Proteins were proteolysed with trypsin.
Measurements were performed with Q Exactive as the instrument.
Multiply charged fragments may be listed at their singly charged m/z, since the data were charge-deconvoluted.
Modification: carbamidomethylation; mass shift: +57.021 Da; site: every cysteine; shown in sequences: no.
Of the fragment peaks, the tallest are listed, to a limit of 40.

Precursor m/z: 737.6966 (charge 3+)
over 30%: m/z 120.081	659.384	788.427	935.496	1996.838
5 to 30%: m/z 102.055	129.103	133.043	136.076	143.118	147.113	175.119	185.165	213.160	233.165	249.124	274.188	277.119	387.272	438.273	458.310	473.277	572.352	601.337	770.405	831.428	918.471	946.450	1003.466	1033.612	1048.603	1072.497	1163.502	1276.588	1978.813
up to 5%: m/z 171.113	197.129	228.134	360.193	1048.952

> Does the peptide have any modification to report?
None.

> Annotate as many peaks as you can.
y1 175.119
y2 274.188
y3 387.272
y4 458.310
y5 572.352
y6 659.384
y7 788.427
y8 935.496
b3 360.193
b4 473.277
b5 601.337
b7 831.428
b8 946.450
b9 1003.466
b10 1163.502
b11 1276.588
y8-NH3 918.471
int. VL-CO 185.165
int. PV 197.129
int. VL 213.160
int. FE-CO 249.124
int. FE 277.119
int. PVLQ 438.273
Imm-E 102.055
Imm-F 120.081
Imm-C(cam) 133.043
Imm-Y 136.076

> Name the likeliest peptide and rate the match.
YPVLQTEDGCIFESNAIVR, 99%